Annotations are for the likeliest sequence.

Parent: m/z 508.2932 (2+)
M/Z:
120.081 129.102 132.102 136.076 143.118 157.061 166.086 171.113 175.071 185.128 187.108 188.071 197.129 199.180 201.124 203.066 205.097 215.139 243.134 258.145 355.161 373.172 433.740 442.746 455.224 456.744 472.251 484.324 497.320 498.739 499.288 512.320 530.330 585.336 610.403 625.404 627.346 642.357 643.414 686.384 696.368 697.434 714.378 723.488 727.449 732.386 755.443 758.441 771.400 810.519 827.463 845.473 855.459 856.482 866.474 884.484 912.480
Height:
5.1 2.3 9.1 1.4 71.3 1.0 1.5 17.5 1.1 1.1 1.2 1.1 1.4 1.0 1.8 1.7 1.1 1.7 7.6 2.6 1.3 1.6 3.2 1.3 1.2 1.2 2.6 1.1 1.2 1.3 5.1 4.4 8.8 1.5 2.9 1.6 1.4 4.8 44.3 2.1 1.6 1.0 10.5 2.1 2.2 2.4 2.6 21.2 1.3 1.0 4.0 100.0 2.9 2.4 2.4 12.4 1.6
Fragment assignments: 132.102 [y1 +L] | 530.330 [y4 +RLE] | 643.414 [y5 +L] | 758.441 [y6 +D] | 845.473 [y7 +S] | 171.113 [b2 +GL] | 258.145 [b3 +S] | 373.172 [b4 +D] | 642.357 [b6 +LR] | 755.443 [b7 +L] | 884.484 [b8 +E] | 442.746 [b8++] | 243.134 [y2-H2O] | 512.320 [y4-H2O] | 625.404 [y5-H2O] | 827.463 [y7-H2O] | 355.161 [b4-H2O] | 866.474 [b8-H2O] | 433.740 [b8-H2O++] | 143.118 [a2] | 727.449 [a7] | 499.288 [parent-H2O++] | 175.071 [int SD-CO] | 201.124 [int LS] | 203.066 [int SD] | 472.251 [int SDLR]
Peptide: GLSDLRLEL 0.99
PTMs: none
Calculated mass: 1014.5710 Da
Intensity explained: 85%
Bond coverage: 7 of 8
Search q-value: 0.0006
From protein: Exocyst complex component 4 (EXOC4, Q96A65)
Protein positions: 173-181
Organism: Homo sapiens
Measured neutral mass: 1014.572 Da

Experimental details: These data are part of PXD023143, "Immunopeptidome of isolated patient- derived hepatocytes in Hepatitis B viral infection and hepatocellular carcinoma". Sample organism: Homo sapiens. Conditions of this sample: extract: HLA-I bound peptides (immunoprecipitation). Protease: none. The instrument in this experiment was Orbitrap Fusion Lumos; ions were fragmented by HCD.